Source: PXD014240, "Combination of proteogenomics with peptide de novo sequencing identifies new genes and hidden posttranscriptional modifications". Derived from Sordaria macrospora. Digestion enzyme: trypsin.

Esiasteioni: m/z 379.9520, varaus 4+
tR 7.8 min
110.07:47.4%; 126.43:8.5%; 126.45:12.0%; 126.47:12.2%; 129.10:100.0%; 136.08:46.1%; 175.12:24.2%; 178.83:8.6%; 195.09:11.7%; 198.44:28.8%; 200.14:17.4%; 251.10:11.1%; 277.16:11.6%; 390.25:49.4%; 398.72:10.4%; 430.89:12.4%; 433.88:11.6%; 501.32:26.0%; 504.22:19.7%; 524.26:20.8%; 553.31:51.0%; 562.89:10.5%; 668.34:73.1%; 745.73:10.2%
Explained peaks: y1 (175.12); y3 (390.25); y4 (553.31); y4^2 (277.16); y5 (668.34); y6^2 (398.72); a2 (200.14); internal-YS (251.10); imm H (110.07); imm Y (136.08)
Proposed sequence: NLHNEIKDYSKR
Confidence in the match: 90%
Next best: none
Modified residues: none
Chemical formula: C65H105N21O21
Share of listed intensity explained: 54%
Bonds covered: 5 of 11
Taxon: Sordaria macrospora
Stretches of unproven order: N1-I6, S10-K11